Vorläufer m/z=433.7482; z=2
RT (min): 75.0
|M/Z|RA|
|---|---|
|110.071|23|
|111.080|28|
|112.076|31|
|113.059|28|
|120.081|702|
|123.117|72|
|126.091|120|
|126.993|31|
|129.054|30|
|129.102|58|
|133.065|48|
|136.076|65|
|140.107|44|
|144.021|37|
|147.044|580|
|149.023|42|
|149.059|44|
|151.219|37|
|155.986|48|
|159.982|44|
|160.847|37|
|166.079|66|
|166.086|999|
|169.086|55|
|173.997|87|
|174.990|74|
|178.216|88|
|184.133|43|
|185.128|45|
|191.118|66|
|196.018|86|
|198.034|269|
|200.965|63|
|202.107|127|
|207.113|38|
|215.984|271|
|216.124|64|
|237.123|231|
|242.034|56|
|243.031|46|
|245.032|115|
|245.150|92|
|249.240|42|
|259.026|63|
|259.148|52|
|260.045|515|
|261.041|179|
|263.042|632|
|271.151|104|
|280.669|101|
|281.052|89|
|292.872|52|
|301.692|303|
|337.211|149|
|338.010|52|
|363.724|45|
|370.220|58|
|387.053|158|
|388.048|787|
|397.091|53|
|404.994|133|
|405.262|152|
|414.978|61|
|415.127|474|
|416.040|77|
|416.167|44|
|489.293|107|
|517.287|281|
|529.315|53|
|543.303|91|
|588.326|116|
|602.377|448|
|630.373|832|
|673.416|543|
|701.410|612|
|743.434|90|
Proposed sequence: GGRVFLAF (65%) / VRNFLAF (30%)
Different peptides fit this precursor.
Neutral mass: 865.482 Da
Fragment matches (first sequence): 166.086 (y1) | 237.123 (y2) | 271.151 (b3) | 370.220 (b4) | 517.287 (b5) | 259.148 (b5 2+) | 630.373 (b6) | 701.410 (b7) | 489.293 (a5) | 602.377 (a6) | 673.416 (a7) | 120.081 (imm(F))

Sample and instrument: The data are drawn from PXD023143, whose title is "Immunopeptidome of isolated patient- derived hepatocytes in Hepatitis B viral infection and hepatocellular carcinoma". Material from Homo sapiens was analysed. Sample conditions: extract: HLA-I bound peptides (immunoprecipitation). Sample preparation did not include digestion with a protease. Mass spectrometer Orbitrap Fusion Lumos, fragmentation HCD.